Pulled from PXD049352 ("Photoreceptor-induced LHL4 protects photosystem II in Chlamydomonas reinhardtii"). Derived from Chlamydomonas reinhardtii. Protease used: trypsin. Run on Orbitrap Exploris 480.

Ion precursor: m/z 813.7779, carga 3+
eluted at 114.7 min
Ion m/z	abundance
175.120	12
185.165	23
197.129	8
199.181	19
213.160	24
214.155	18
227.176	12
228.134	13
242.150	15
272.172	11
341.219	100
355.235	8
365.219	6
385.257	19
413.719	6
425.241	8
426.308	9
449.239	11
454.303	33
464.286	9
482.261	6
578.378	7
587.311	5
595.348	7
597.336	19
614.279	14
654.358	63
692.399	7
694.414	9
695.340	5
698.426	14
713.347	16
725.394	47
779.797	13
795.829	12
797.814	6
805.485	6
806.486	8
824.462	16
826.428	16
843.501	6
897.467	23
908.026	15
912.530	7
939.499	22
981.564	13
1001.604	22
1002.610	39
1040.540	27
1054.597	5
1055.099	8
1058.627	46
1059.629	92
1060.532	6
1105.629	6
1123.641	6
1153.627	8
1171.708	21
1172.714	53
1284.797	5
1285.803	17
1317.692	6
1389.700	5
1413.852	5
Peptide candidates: {"LLPGATTADVIAYLTDVAGPDLPR": "99%"}
Elemental formula: C110H179N27O35
Calculated monoisotopic mass: 2438.3057 Da
Error: +2.5 ppm
Bonds covered: 11 of 23
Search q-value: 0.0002
Protein match: Peptidase M20 dimerisation domain-containing protein (CHLRE_06g271700v5, A0A2K3DNF2)
Residues: 394-417
Organism: Chlamydomonas reinhardtii
Residues the ladder does not order: P3-A12, T15-D16, P20-D21
Interpreted peaks: y1+ at 175.120 | y2+ at 272.172 | y3+ at 385.257 | y5+ at 597.336 | y6+ at 654.358 | y7+ at 725.394 | y8+ at 824.462 | y10+ at 1040.540 | y11+ at 1153.627 | b2+ at 227.176 | b12+ at 1123.641 | b12-H2O+ at 1105.629 | a2+ at 199.181 | int VAG at 228.134 | int AYLT at 449.239
Further peaks fit a co-eluting peptide: IVQIIGPVLDIVFAK (2+), giving b2+ at 213.160 | b3+ at 341.219 | y3+ at 365.219 | b4+ at 454.303 | y4+ at 464.286 | y6+ at 692.399 | y7+ at 805.485 | y9+ at 1001.604 | y10+ at 1058.627 | y11+ at 1171.708 | y12+ at 1284.797